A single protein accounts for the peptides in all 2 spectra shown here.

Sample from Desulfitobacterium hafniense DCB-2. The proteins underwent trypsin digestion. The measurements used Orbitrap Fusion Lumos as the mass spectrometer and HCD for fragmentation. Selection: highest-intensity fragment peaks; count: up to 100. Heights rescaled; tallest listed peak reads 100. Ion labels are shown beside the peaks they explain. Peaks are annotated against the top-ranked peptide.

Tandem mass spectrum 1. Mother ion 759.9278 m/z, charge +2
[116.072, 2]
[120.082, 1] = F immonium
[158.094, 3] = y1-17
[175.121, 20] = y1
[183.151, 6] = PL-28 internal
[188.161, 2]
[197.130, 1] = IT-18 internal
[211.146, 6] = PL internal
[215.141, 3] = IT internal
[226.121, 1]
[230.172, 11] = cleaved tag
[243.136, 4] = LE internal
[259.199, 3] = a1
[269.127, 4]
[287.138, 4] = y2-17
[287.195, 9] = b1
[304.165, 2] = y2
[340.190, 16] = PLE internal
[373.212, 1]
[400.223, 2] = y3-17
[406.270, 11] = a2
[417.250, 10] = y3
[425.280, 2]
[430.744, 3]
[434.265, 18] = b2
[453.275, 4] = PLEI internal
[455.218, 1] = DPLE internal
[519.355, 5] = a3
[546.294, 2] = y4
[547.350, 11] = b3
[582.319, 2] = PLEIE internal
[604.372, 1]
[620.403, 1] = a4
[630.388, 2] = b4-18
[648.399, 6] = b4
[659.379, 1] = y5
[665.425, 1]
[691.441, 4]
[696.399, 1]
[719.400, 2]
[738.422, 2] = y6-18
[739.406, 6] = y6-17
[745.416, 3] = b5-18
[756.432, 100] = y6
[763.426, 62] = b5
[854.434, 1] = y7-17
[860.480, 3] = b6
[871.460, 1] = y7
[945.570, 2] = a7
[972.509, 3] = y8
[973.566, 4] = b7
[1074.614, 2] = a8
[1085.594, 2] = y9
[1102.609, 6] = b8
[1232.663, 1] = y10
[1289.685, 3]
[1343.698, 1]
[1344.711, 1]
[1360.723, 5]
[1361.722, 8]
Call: (+229.16)-GFITDPLEIER
Posterior probability: 99%

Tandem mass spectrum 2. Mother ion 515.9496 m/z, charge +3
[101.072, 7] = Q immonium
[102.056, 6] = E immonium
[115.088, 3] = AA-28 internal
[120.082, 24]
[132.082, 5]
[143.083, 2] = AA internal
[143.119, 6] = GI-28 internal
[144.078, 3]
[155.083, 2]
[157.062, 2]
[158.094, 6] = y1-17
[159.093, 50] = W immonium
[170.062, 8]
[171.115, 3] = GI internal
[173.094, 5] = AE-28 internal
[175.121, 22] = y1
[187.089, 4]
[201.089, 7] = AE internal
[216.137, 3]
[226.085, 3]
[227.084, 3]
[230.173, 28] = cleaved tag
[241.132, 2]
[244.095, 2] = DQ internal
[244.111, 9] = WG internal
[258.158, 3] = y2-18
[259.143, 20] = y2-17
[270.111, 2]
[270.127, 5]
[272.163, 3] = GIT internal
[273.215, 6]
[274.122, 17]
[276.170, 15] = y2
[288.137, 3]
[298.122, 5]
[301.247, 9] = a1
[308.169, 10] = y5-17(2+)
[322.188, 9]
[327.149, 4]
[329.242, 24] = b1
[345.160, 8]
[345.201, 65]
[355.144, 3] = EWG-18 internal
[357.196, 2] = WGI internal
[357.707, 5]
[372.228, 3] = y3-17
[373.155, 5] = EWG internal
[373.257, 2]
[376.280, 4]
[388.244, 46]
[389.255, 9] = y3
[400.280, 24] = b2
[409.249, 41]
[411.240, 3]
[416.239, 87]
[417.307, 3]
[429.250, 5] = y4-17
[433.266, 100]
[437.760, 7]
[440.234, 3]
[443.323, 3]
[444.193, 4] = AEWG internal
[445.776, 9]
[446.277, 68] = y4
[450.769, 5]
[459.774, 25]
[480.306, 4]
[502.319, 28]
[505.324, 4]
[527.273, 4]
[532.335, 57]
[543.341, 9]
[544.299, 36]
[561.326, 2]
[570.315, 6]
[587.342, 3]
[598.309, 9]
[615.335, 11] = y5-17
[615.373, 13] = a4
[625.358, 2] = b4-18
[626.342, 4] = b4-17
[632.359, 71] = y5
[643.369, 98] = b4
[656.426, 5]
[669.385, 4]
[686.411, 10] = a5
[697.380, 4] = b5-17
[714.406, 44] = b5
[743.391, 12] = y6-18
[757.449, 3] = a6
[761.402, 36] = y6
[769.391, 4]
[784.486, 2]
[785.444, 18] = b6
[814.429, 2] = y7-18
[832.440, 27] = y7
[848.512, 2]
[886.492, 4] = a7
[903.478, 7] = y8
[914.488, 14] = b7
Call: (+229.16)-VADQAAEWGITR
Posterior probability: 99%

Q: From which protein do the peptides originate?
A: Precorrin-8X methylmutase CbiC/CobH (Dhaf_1303, B8G241).

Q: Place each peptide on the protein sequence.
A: GFITDPLEIER (3-13), VADQAAEWGITR (103-114).

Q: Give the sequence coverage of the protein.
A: They cover 11% of the protein, 23 of its 212 residues.